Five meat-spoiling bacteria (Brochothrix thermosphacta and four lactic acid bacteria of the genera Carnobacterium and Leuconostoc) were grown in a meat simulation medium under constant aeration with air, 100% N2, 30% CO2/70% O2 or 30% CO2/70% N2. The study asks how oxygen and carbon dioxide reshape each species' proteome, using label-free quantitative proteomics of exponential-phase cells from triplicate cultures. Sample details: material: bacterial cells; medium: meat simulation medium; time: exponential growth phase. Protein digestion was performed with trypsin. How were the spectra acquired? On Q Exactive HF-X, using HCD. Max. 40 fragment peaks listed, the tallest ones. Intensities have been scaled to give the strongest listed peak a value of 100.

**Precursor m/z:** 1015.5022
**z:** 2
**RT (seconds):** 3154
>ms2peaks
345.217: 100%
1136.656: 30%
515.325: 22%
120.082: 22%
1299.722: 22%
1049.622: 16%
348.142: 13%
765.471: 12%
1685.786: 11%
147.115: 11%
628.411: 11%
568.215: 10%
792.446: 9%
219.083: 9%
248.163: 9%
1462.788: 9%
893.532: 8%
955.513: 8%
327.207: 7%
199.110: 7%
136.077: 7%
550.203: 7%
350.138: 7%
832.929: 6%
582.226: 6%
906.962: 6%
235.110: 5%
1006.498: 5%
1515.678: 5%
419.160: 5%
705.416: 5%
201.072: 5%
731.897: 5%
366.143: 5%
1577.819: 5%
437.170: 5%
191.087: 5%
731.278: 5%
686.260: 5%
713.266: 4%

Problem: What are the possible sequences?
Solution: MSFSDYYSGVQHIGIPTK
Conf.: 99%
Also possible: none close

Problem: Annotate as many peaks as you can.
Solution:
- 147.12: y1
- 248.16: y2
- 345.22: y3
- 515.33: y5
- 628.41: y6
- 765.47: y7
- 893.53: y8
- 1049.62: y10
- 1136.66: y11
- 1299.72: y12
- 1462.79: y13
- 731.90: y13^2+
- 1577.82: y14
- 832.93: y15^2+
- 219.08: b2
- 568.22: b5
- 731.28: b6
- 1515.68: b13
- 1685.79: b15
- 327.21: y3-H2O
- 201.07: b2-H2O
- 348.14: b3-H2O
- 550.20: b5-H2O
- 713.27: b6-H2O
- 191.09: a2
- 1006.50: prec-H2O^2+
- 199.11: int(PT)
- 235.11: int(SF)
- 350.14: int(FSD)
- 437.17: int(SFSD)
- 120.08: imm. F
- 136.08: imm. Y

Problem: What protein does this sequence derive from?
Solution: VOC family protein (KII88_01870, A0AB35FXA3, Leuconostoc gelidum), residues 1 to 18 (not unique: other genes encoding it, 1).